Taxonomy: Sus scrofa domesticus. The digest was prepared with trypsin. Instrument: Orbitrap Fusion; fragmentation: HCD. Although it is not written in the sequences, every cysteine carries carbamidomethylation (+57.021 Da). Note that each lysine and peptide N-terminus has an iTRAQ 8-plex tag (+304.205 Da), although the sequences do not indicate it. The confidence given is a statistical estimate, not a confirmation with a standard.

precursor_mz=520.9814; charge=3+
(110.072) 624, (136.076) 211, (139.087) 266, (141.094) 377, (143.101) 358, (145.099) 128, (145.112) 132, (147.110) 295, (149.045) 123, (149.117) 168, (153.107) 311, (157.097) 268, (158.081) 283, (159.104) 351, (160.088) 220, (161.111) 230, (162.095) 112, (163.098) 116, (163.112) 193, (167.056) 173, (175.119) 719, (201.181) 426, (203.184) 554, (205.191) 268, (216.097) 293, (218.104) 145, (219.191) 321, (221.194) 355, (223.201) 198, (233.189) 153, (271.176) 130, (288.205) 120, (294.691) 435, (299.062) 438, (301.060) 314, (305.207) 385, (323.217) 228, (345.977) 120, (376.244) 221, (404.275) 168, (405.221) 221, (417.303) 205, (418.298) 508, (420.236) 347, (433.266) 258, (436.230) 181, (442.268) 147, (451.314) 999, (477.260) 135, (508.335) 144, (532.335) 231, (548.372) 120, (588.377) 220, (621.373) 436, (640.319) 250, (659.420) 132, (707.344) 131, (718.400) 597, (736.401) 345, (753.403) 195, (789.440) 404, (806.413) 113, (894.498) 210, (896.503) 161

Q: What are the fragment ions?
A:
- 451.314: y1 +K
- 588.377: y2 +H
- 294.691: y2²⁺
- 659.420: y3 +A
- 418.298: b1 +L
- 789.440: b4 +QNE
- 442.268: y5-H2O²⁺
- 110.072: Imm-H

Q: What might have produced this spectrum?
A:
1. LQNELAHK: 0.95

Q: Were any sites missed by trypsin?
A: No, none.

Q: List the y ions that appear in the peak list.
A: y1, y2 and y3.